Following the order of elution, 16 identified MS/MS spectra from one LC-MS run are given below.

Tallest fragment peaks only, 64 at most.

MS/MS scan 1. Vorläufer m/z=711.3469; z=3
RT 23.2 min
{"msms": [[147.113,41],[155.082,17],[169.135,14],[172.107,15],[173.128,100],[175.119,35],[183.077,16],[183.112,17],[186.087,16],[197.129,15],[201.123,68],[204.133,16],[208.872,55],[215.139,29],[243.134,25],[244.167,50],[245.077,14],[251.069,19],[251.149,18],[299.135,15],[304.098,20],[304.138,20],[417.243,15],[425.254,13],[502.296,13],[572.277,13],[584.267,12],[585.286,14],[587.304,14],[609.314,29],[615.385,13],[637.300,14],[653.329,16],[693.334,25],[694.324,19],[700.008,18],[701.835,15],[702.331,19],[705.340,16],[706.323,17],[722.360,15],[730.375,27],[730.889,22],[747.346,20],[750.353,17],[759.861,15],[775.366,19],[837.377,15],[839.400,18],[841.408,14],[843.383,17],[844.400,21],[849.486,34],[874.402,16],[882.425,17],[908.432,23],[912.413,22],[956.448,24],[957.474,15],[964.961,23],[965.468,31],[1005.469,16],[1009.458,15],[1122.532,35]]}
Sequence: QAEQDTPVNDANPHIANIGK - fairly high
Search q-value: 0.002
Fragment matches:
147.113 → y1
849.486 → y8
965.468 → b18++ isotope
730.375 → y14++
956.448 → b18-NH3++
908.432 → b17++
964.961 → b18++
204.133 → y2
183.077 → b2-NH3
705.340 → prec-H2O+++
172.107 → a2
615.385 → y6
502.296 → y5
425.254 → y8++

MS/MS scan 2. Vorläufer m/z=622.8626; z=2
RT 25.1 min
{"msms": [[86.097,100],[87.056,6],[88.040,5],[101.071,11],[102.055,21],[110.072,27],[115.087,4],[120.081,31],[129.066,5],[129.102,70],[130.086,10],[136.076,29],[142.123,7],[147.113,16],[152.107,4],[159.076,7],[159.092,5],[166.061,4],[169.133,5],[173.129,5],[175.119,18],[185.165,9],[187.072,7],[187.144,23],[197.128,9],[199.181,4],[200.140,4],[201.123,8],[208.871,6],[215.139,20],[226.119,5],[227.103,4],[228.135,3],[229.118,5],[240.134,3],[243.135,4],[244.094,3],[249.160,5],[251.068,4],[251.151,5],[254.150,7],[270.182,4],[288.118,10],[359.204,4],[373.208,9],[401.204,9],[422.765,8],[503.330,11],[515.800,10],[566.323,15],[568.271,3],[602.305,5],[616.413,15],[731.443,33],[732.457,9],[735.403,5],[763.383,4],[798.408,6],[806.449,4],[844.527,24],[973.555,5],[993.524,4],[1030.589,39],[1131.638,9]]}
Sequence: LTGEIDITVKR - high
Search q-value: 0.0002
Fragment matches:
86.097 → L/I immonium
1030.589 → y9
731.443 → y6
844.527 → y7
187.144 → a2
102.055 → E immonium
215.139 → b2
175.119 → y1
566.323 → y10++
616.413 → y5
503.330 → y4
288.118 → internal-TGE
515.800 → y9++
1131.638 → y10
197.128 → b2-H2O
401.204 → b4
373.208 → a4
422.765 → y7++
201.123 → internal-TV
254.150 → b3-H2O
187.072 → internal-GE
159.076 → internal-TG
88.040 → D immonium
173.129 → internal-TV-CO
229.118 → internal-ID
243.135 → internal-EI

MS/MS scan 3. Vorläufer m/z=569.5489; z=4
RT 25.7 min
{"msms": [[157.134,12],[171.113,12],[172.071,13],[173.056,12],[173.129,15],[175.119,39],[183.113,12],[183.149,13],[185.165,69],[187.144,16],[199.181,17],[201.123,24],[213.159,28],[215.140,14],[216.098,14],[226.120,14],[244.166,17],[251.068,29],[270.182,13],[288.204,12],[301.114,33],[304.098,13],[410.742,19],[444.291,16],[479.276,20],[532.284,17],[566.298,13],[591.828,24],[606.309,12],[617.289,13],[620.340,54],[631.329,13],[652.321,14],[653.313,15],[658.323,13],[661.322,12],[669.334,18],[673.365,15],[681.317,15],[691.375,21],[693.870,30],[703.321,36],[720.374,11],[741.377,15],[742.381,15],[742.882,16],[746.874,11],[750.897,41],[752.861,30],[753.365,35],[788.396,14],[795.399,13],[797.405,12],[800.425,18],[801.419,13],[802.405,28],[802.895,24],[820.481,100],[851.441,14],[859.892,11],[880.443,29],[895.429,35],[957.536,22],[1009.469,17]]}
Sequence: LVTNM[+15.9949]TVNFGPQHPAAHGVLR - high
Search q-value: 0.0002
Fragment matches:
820.481 → y8
185.165 → a2
620.340 → y12++
750.897 → y14++
175.119 → y1
693.870 → y13++
213.159 → b2
591.828 → y11++
957.536 → y9
479.276 → y9++
410.742 → y8++
800.425 → y15++
742.882 → y14-NH3++ isotope
444.291 → y4
742.381 → y14-NH3++
270.182 → internal-GVL
658.323 → b6-H2O
288.204 → y2

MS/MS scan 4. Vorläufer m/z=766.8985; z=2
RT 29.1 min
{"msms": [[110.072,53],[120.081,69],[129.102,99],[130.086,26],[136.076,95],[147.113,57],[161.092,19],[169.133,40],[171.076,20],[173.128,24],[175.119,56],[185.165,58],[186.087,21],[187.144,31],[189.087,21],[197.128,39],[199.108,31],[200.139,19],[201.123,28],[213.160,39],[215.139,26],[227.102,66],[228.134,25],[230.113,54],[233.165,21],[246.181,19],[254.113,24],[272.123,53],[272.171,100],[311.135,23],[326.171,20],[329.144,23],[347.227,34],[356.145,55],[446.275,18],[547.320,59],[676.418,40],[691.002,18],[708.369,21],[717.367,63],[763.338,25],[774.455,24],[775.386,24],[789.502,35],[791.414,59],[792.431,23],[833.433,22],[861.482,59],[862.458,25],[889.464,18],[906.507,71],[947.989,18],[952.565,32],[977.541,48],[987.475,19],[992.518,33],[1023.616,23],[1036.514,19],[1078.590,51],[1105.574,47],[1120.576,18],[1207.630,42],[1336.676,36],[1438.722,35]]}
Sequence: VPEETAGGFNAITVK - high
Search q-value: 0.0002
Fragment matches:
129.102 → y1-H2O
906.507 → y9
120.081 → F immonium
717.367 → y14++
147.113 → y1
356.145 → internal-PEE
230.113 → internal-TAG
1078.590 → y11
977.541 → y10
1207.630 → y12
169.133 → a2
197.128 → b2
1336.676 → y13
347.227 → y3
130.086 → y1-NH3
774.455 → y7-H2O
186.087 → internal-AGG
326.171 → b3
246.181 → y2

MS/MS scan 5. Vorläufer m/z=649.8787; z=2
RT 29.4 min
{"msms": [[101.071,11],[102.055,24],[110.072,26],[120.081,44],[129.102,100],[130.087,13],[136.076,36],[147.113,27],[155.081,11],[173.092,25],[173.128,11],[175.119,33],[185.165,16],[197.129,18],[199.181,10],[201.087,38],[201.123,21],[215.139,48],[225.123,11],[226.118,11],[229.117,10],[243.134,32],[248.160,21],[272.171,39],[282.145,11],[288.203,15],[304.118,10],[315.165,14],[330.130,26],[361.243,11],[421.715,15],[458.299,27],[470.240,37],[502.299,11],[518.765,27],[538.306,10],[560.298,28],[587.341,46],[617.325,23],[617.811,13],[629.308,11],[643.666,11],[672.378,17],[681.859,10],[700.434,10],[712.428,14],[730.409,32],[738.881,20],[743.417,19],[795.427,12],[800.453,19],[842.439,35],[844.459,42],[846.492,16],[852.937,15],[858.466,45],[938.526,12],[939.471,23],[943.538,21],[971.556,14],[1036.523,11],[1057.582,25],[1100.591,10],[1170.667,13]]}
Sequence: KLEEVIPELTK - fairly high
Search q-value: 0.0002
Fragment matches:
129.102 → y1-H2O
587.341 → y5
147.113 → y1
1057.582 → y9
102.055 → E immonium
248.160 → y2
712.428 → b6
130.087 → y1-NH3
1170.667 → y10
938.526 → b8
361.243 → y3
700.434 → y6
Likely co-fragmented peptide: AEEIQIDVVER, charge 2, m/z 650.84; its peaks: y1 175.119, b2 201.087, b3 330.130, y4 502.299, y5 617.325, y6 730.409, y7 858.466, y8 971.556

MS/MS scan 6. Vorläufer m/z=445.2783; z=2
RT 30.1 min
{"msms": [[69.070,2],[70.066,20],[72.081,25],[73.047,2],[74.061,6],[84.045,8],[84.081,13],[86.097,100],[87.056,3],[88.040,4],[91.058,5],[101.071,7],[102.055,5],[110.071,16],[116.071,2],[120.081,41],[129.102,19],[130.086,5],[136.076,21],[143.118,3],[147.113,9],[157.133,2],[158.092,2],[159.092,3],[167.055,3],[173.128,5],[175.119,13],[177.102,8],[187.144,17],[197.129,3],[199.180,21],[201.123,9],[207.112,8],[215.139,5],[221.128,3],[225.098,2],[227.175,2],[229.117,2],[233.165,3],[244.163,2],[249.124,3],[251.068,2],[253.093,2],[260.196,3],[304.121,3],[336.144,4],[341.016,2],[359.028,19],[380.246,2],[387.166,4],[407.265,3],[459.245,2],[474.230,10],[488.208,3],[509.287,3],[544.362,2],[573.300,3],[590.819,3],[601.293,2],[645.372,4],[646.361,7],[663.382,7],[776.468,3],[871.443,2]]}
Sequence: LIQQFLK - fairly high
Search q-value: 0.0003
Fragment matches:
86.097 → L/I immonium
120.081 → F immonium
199.180 → a2
129.102 → y1-H2O
84.081 → K-NH3 immonium
147.113 → y1
84.045 → Q-NH3 immonium
663.382 → y5
646.361 → y5-NH3
101.071 → Q immonium
130.086 → y1-NH3
407.265 → y3
260.196 → y2
776.468 → y6
227.175 → b2

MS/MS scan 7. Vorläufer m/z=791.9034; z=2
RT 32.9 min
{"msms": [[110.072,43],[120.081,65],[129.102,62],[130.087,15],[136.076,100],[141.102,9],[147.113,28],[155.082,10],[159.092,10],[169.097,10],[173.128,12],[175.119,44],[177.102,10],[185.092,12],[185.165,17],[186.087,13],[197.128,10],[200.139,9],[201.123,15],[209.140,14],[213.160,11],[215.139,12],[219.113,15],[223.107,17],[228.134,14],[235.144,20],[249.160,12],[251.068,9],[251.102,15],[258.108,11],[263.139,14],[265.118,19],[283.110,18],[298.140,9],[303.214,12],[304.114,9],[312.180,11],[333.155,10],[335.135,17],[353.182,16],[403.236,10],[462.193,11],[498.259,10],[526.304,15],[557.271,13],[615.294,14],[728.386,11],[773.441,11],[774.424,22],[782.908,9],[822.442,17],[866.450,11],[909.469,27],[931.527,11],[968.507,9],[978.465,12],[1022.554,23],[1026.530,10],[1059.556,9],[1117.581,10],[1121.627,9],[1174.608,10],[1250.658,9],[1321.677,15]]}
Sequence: GFQEVISPNIYSTK - fairly high
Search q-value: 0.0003
Fragment matches:
136.076 → Y immonium
120.081 → F immonium
129.102 → y1-H2O
147.113 → y1
909.469 → y8
1022.554 → y9
822.442 → y7
130.087 → y1-NH3
462.193 → b4
333.155 → b3
177.102 → a2
498.259 → y4
782.908 → prec-H2O++
1121.627 → y10
1250.658 → y11

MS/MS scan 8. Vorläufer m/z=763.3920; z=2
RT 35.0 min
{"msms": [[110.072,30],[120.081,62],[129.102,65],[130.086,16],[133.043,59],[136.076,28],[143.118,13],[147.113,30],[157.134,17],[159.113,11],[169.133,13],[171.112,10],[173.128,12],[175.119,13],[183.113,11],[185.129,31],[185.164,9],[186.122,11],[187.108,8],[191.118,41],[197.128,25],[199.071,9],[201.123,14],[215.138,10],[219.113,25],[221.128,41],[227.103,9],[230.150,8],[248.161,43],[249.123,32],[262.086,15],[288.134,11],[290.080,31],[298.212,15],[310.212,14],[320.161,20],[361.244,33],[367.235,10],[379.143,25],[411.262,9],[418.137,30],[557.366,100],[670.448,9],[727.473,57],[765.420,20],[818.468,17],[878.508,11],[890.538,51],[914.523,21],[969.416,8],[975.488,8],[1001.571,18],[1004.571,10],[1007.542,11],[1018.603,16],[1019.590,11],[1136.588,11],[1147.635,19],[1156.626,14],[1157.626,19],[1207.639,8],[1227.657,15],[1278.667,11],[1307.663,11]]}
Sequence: AFC[+57.0215]EQYGLPVITK - high
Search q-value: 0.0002
Fragment matches:
557.366 → y5
129.102 → y1-H2O
120.081 → F immonium
133.043 → C(cam) immonium
727.473 → y7
890.538 → y8
248.161 → y2
191.118 → a2
361.244 → y3
290.080 → internal-C[+57.0215]E
147.113 → y1
418.137 → internal-C[+57.0215]EQ
136.076 → Y immonium
219.113 → b2
197.128 → internal-PV
379.143 → b3
1147.635 → y10
1001.571 → y9-NH3
130.086 → y1-NH3
1018.603 → y9
262.086 → internal-C[+57.0215]E-CO
310.212 → internal-LPV
169.133 → internal-PV-CO
143.118 → internal-GL-CO
1307.663 → y11
171.112 → internal-GL
215.138 → internal-IT
367.235 → internal-GLPV
670.448 → y6
411.262 → internal-PVIT
969.416 → b8
230.150 → y2-H2O

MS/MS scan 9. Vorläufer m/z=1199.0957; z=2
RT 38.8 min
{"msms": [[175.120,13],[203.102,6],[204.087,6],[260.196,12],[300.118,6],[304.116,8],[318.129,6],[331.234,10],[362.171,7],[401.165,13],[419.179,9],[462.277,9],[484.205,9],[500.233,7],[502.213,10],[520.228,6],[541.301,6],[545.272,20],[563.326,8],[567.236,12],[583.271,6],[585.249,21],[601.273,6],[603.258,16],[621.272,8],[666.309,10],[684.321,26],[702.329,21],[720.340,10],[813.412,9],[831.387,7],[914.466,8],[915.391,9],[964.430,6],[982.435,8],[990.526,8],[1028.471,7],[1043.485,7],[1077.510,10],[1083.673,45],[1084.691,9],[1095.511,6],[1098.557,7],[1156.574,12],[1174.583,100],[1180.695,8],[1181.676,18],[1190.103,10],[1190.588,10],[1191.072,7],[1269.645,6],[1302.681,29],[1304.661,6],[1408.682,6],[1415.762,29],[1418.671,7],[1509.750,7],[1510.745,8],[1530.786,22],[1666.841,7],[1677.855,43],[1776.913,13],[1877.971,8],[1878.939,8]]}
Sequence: TTSETTVFDLKPYTSYTMAIK - high
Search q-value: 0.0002
Fragment matches:
1174.583 → y10
1677.855 → y14
1302.681 → y11
1415.762 → y12
1530.786 → y13
702.329 → b7-H2O
603.258 → b6-H2O
401.165 → b4-H2O
1776.913 → y15
260.196 → y2
1156.574 → y10-H2O
331.234 → y3
1190.103 → prec-H2O++
720.340 → b7
1190.588 → prec-NH3++
502.213 → b5-H2O
462.277 → y4
419.179 → b4
813.412 → y7
914.466 → y8
982.435 → b9
563.326 → y5
621.272 → b6
1877.971 → y16
362.171 → internal-VFD
1095.511 → b10
300.118 → internal-TSE-H2O
520.228 → b5
964.430 → b9-H2O
318.129 → internal-TSE
203.102 → b2

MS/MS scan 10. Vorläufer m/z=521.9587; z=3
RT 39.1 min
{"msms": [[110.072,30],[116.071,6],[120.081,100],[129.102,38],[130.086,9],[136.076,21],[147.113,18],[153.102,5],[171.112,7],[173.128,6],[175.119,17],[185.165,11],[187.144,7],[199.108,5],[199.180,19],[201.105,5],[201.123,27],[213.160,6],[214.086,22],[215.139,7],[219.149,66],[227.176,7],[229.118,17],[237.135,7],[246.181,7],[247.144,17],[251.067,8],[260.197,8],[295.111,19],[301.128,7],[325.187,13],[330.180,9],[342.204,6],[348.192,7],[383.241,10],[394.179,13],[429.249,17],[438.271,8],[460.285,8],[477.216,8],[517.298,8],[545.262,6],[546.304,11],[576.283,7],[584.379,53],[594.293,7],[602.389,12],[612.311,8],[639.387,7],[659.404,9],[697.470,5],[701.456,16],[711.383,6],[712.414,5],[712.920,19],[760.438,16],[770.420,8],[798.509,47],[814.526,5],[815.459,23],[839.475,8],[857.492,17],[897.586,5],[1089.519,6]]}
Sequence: FM[+15.9949]VLSLPTIYHVK - high
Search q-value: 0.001
Fragment matches:
120.081 → F immonium
129.102 → y1-H2O
110.072 → H immonium
136.076 → Y immonium
295.111 → b2
147.113 → y1
429.249 → y7++
857.492 → y7
760.438 → y6
394.179 → b3
546.304 → y4
383.241 → y3
330.180 → b3-CH4SO
130.086 → y1-NH3
839.475 → y7-H2O
612.311 → internal-PTIYH
576.283 → b5-H2O
594.293 → b5
246.181 → y2
711.383 → internal-PTIYHV

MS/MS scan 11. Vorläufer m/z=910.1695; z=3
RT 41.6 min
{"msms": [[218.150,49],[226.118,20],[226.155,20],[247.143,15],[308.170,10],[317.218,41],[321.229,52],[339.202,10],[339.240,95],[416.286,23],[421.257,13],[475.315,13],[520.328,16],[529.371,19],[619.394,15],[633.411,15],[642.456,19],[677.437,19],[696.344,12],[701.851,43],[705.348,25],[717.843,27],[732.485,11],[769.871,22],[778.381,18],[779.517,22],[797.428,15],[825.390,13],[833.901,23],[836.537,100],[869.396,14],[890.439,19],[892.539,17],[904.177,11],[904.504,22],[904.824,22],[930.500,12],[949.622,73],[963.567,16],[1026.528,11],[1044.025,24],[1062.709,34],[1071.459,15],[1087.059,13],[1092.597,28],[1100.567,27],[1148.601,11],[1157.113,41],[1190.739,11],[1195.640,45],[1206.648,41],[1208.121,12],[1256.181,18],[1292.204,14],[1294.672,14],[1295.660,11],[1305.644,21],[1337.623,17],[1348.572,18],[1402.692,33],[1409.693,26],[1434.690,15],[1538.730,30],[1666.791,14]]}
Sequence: KPIPQLSQAEDSDEQLLGHLLVVAK - high
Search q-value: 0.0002
Fragment matches:
836.537 → y8
339.240 → b3
949.622 → y9
321.229 → b3-H2O
218.150 → y2
1195.640 → y22++
1157.113 → b21++
317.218 → y3
1206.648 → b22++
1062.709 → y10
1538.730 → b14
1092.597 → b10
1100.567 → b20++
1409.693 → b13
705.348 → b13++
1044.025 → b19++
833.901 → b15++
416.286 → y4
769.871 → b14++
779.517 → y7
904.504 → prec-NH3+++
226.155 → b2
226.118 → internal-PQ
642.456 → y6
529.371 → y5
890.439 → b16++
677.437 → b6
1256.181 → b23++
892.539 → b8
963.567 → b9
797.428 → y22+++
1292.204 → y24-NH3++
1666.791 → b15
1294.672 → b12
421.257 → internal-LLGH
475.315 → y9++
825.390 → b15-NH3++
696.344 → b13-H2O++
1026.528 → y19++
1148.601 → b21-NH3++
904.177 → prec-H2O+++
308.170 → internal-LGH
339.202 → internal-IPQ

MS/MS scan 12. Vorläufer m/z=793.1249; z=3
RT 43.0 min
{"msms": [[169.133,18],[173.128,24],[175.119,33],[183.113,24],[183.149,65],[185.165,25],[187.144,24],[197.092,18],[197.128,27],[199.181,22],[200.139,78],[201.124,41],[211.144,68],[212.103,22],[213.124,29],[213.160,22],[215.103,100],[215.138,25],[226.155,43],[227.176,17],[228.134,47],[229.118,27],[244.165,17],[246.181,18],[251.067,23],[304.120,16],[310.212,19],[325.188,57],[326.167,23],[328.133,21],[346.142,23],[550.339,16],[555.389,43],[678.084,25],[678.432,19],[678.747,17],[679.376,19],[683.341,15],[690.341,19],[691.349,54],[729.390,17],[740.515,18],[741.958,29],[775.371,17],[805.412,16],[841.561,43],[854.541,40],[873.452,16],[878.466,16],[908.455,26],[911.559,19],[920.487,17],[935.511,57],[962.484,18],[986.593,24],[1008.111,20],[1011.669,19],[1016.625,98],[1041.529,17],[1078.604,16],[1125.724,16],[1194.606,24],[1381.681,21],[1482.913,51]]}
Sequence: [+42.0106]-ATMPLNPKPFLNGLTGKPVIVK - fairly high
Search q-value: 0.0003
Fragment matches:
215.103 → b2
1016.625 → y19++
325.188 → internal-PLN
1482.913 → y14
555.389 → y5
841.561 → y8
854.541 → y16++
741.958 → y14++
678.084 → y19+++
346.142 → b3
328.133 → b3-H2O
1008.111 → y19-NH3++
911.559 → y17++
1011.669 → y10
310.212 → internal-PVI
740.515 → y7
246.181 → y2
197.092 → b2-H2O
1125.724 → y11
878.466 → b8-NH3
550.339 → internal-PLNPK

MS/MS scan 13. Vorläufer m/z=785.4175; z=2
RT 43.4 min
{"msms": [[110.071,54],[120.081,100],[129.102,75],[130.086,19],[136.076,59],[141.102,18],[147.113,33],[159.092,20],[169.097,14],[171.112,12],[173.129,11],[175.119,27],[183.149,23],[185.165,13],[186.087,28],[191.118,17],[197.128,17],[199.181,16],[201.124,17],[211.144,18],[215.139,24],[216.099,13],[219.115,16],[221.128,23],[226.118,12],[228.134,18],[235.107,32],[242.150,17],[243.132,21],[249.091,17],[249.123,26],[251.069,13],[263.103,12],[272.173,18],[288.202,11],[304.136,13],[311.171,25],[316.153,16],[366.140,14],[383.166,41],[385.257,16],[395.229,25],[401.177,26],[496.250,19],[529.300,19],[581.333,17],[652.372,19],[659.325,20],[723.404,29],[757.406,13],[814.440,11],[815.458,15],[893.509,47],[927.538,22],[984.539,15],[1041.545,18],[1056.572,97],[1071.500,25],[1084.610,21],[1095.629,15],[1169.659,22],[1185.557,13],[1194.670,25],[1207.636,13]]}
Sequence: ANNTIYGLAASVFTK - high
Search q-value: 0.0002
Fragment matches:
120.081 → F immonium
1056.572 → y10
129.102 → y1-H2O
136.076 → Y immonium
893.509 → y9
383.166 → b4-H2O
147.113 → y1
723.404 → y7
186.087 → b2
401.177 → b4
395.229 → y3
1169.659 → y11
130.086 → y1-NH3
496.250 → b5-H2O
652.372 → y6
242.150 → internal-GLA
581.333 → y5

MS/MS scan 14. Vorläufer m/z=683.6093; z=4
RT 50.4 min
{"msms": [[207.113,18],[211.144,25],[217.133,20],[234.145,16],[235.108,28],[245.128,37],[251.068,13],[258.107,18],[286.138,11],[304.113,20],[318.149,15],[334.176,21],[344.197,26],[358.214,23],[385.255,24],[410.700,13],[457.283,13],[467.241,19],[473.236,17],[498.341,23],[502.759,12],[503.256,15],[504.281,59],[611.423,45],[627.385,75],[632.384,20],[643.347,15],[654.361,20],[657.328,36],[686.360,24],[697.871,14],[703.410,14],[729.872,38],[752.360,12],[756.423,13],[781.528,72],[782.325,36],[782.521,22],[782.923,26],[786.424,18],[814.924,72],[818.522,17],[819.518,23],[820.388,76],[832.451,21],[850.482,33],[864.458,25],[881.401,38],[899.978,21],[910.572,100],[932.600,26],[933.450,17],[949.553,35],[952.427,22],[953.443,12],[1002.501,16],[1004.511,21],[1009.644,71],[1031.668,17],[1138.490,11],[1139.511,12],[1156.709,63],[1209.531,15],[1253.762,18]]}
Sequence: M[+15.9949]VAPELYIAVGISGAIQHLAGM[+15.9949]KDSK - fairly high
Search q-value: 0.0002
Fragment matches:
820.388 → b7
814.924 → y16++
729.872 → y14++
657.328 → b6
782.923 → y16-CH4SO++
864.458 → y17++
686.360 → y13++
899.978 → y18++
1004.511 → b9
654.361 → y13-CH4SO++
234.145 → y2
1002.501 → y9
318.149 → b3
697.871 → y14-CH4SO++
752.360 → y7

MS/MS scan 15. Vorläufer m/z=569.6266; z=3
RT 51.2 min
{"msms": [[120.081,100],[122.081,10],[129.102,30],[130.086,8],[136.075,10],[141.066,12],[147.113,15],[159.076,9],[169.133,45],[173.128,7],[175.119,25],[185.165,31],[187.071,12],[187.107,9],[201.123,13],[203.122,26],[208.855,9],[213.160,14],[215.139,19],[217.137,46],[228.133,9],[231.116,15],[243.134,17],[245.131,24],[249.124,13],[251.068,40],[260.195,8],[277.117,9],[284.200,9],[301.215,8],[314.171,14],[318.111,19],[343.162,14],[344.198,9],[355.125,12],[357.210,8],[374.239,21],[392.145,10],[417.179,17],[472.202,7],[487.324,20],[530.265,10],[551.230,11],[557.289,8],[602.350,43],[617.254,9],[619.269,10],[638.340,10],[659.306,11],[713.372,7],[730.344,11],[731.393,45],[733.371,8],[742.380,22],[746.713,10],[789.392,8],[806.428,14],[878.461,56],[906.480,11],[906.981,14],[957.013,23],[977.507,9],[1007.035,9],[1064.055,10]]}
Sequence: ADMVIEAVFEDINIK - high
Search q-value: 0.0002
Fragment matches:
120.081 → F immonium
878.461 → y7
731.393 → y6
602.350 → y5
129.102 → y1-H2O
374.239 → y3
487.324 → y4
318.111 → b3
417.179 → b4
147.113 → y1
314.171 → internal-IEA
343.162 → internal-DIN
187.071 → b2
659.306 → b6
730.344 → b7
530.265 → b5
392.145 → internal-FED
344.198 → internal-MVI
159.076 → a2
357.210 → y3-NH3
260.195 → y2
130.086 → y1-NH3
472.202 → internal-EDIN

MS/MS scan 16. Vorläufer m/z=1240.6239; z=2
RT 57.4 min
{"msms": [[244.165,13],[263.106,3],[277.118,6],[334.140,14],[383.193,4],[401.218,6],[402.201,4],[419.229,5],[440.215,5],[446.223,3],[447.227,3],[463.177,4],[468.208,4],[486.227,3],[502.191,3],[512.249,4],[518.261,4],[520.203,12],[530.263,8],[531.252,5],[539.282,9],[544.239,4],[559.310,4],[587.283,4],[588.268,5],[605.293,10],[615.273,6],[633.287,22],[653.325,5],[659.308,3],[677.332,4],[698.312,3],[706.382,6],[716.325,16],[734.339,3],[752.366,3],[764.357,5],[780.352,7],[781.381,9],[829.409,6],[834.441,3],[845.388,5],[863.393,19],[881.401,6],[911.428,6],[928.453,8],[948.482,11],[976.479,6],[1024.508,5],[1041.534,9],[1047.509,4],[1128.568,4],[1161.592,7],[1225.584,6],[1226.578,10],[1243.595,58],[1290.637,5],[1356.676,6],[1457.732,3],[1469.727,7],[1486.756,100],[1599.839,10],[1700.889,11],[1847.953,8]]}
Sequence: DAFEGLFTIPVENVNQFLSDPK - high
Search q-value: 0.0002
Fragment matches:
1486.756 → y13
633.287 → b6
863.393 → b8-H2O
334.140 → b3
244.165 → y2
520.203 → b5
1700.889 → y15
948.482 → y8
1599.839 → y14
605.293 → a6
539.282 → internal-PVENV
1847.953 → y16
780.352 → b7
1161.592 → y10
1469.727 → y13-NH3
706.382 → y6
615.273 → b6-H2O
976.479 → b9-H2O
881.401 → b8
277.118 → internal-FE
1290.637 → y11
653.325 → internal-PVENVN
419.229 → internal-GLFT
440.215 → internal-PVEN
463.177 → b4
559.310 → y5
447.227 → internal-FEGL
446.223 → y4
834.441 → y7
502.191 → b5-H2O
752.366 → a7

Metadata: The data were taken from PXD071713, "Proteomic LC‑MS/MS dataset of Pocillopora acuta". The sample was obtained from Pocillopora acuta. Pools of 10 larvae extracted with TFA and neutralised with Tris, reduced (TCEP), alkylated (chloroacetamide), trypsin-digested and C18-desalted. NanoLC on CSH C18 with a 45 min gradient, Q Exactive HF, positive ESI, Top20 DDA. Sample conditions: material: whole larvae (pool of 10); time: stage 4 settler. Digestion of the proteins employed trypsin. Instrument = Q Exactive HF; fragmentation = HCD.